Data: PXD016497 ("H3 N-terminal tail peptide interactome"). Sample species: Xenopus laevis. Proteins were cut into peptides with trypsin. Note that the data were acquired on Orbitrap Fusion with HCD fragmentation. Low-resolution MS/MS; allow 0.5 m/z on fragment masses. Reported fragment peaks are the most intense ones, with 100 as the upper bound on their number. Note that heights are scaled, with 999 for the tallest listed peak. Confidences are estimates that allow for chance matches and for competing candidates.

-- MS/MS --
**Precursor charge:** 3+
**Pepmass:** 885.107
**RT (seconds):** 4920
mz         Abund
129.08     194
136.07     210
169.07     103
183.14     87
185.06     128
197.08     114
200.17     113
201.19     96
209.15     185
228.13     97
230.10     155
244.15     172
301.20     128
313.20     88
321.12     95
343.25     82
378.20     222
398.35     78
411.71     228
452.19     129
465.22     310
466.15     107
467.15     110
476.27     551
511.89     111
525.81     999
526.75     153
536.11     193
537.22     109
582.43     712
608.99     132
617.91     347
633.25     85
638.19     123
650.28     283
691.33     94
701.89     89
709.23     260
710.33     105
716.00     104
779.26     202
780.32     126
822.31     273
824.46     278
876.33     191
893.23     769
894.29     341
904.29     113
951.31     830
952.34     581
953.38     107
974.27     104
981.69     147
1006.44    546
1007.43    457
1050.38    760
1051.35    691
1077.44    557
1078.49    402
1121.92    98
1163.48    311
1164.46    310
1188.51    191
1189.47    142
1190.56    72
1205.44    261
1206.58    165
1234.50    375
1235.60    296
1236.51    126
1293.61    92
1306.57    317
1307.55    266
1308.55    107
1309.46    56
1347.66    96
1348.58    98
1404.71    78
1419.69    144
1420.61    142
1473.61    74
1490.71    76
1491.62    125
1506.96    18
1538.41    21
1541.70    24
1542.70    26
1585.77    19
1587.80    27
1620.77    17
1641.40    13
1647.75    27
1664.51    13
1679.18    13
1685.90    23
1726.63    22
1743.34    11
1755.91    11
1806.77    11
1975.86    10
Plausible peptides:
1. AHNEADALEVLALTQAINENASGSSK - 99%
Modified residues: none
Elemental formula: C110H181N33O43
Theoretical neutral mass: 2652.2991 Da
Observed mass: 2652.299 Da
Stretches of unproven order: A1-H2, N3-E4, A5-D6, S24-K26
Peak annotations: 525.81 is b10^2+, 951.31 is b9, 893.23 is y9, 1050.38 is b10, 582.43 is b11^2+, 952.34 is b9 13C, 1077.44 is y11, 476.27 is b9^2+, 1006.44 is y10, 1078.49 is y11 13C, 1234.50 is b12, 617.91 is b12^2+, 894.29 is y9 13C, 1306.57 is y13, 1163.48 is b11, 465.22 is y5, 1235.60 is b12 13C, 650.28 is y7, 824.46 is b16^2+, 822.31 is b8, 1307.55 is y13 13C, 1205.44 is y12, 709.23 is b7, 411.71 is b8^2+, 378.20 is y4, 779.26 is y8, 129.08 is y1-H2O, 536.11 is y6, 1188.51 is y12-NH3, 876.33 is y9-NH3, 209.15 is b2, 1419.69 is y14, 1189.47 is y12-NH3 13C, 1420.61 is y14 13C, 452.19 is b4, 780.32 is y8 13C, 638.19 is b6, 466.15 is y5 13C, 716.00 is b14-H2O^2+, 1348.58 is b13 13C, 1347.66 is b13, 321.12 is y3, 633.25 is y7-NH3, 1490.71 is y15, 1473.61 is y15-NH3, 1647.75 is b16, 1685.90 is y17-NH3